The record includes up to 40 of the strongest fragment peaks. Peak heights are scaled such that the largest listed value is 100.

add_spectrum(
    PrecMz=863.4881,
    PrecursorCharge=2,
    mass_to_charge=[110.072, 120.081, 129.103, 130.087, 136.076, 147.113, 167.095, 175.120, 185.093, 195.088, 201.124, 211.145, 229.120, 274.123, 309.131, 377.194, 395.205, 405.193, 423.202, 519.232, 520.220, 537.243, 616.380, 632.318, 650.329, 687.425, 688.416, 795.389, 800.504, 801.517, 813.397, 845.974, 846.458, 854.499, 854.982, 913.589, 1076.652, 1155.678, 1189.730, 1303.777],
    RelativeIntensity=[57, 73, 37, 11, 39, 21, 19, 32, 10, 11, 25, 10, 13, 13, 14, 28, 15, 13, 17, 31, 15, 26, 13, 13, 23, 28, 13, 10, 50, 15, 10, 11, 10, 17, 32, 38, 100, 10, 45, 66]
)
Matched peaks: 175.120 y1; 616.380 y5; 687.425 y6; 800.504 y7; 913.589 y8; 1076.652 y9; 1189.730 y10; 1303.777 y11; 229.120 b2; 423.202 b4; 537.243 b5; 650.329 b6; 813.397 b7; 405.193 b4-H2O; 519.232 b5-H2O; 520.220 b5-NH3; 632.318 b6-H2O; 795.389 b7-H2O; 201.124 a2; 395.205 a4; 854.499 precursor-H2O^2; 854.982 precursor-NH3^2; 167.095 internal-GH-CO; 195.088 internal-GH; 309.131 internal-GHN; 110.072 Imm-H; 136.076 Imm-Y
Hits:
* EVGHNIYILALQLSR (confident, 99%)
Modifications: none; Monoisotopic mass: 1724.9574 Da; Mass error: +2.5 ppm; Explained intensity: 75%; Backbone bonds with an ion: 9 of 14; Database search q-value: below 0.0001; Protein match: Inositol 1,4,5-trisphosphate-gated calcium channel ITPR3 (ITPR3, Q14573); Position in protein: 2048-2062; Taxon: Homo sapiens; Neutral mass: 1724.962 Da

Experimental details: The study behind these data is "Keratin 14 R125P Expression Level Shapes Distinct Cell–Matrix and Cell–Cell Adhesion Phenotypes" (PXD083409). Organism: Homo sapiens. Recorded for this sample: material: integrin adhesion complexes from keratinocytes; time: 72 h culture; extract: DTBP-crosslinked integrin adhesion complex isolation, in-gel trypsin digestion. Peptides were generated by digestion with trypsin. MS/MS acquired on Q Exactive HF.